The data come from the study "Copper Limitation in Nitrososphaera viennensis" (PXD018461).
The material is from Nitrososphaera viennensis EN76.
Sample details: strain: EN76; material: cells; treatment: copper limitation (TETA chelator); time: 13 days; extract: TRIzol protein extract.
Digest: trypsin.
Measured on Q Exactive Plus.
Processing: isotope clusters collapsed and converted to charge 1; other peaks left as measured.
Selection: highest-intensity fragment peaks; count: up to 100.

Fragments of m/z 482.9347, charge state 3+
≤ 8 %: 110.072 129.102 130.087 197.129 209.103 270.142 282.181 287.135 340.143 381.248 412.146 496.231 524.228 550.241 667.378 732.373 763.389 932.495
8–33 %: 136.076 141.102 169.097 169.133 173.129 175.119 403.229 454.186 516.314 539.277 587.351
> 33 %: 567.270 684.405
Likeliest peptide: AHMNLPVPALVER [99%]
Elemental formula: C64H107N19O17S | Mass error: +0.7 ppm | Intensity explained: 91% | Bond coverage: 9 of 12 | Observed mass: 1445.782 Da | Order not fixed by the main ion series: A1-H2, P6-V7, V11-E12
Annotation: 175.119 is y(1), 403.229 is y(3), 516.314 is y(4), 587.351 is y(5), 684.405 is y(6), 209.103 is b(2), 340.143 is b(3), 454.186 is b(4), 567.270 is b(5), 763.389 is b(7), 287.135 is y(2)-NH3, 667.378 is y(6)-NH3, 550.241 is b(5)-NH3, 539.277 is a(5), 141.102 is internal PA-CO, 169.097 is internal PA, 169.133 is internal PV-CO, 197.129 is internal PV, 282.181 is internal PAL, 381.248 is internal VPAL, 496.231 is internal HMNL, 110.072 is Imm-H